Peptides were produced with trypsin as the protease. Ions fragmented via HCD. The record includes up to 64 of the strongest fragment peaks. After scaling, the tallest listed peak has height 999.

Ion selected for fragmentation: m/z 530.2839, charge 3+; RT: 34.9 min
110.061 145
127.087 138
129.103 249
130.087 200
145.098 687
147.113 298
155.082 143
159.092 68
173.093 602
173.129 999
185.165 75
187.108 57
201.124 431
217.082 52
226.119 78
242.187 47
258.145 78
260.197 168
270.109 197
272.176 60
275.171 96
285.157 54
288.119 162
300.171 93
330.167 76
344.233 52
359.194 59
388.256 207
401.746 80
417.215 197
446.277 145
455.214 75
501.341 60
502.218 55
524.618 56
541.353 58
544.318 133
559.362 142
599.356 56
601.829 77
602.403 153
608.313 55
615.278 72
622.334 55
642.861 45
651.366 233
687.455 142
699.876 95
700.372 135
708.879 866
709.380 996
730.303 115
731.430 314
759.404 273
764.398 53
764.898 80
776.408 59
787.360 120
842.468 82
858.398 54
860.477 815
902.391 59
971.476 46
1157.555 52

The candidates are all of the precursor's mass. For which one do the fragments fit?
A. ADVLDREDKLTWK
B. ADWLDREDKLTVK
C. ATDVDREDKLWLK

Choice C, ATDVDREDKLWLK.

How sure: 99%
Labelled peaks: 129.103 -> y1-H2O | 130.087 -> y1-NH3 | 145.098 -> a2 | 147.113 -> y1 | 155.082 -> b2-H2O | 159.092 -> imm(W) | 173.093 -> b2 | 217.082 -> internal TD | 242.187 -> y2-H2O | 260.197 -> y2 | 270.109 -> b3-H2O | 272.176 -> internal LW-CO | 288.119 -> b3 | 300.171 -> internal LW | 344.233 -> y5^2+ | 401.746 -> y6^2+ | 446.277 -> y3 | 502.218 -> b5 | 541.353 -> y4-H2O | 544.318 -> y8^2+ | 559.362 -> y4 | 601.829 -> y9^2+ | 651.366 -> y10^2+ | 687.455 -> y5 | 699.876 -> y11-H2O^2+ | 700.372 -> y11-NH3^2+ | 708.879 -> y11^2+ | 709.380 -> y11^2+ isotope | 759.404 -> y12^2+ | 787.360 -> b7 | 902.391 -> b8
Probably co-isolated: SLEETIIQK, charge 2, m/z 530.80; its peaks: 201.124 -> b2 | 275.171 -> y2 | 330.167 -> b3 | 388.256 -> y3 | 501.341 -> y4 | 731.430 -> y6 | 860.477 -> y7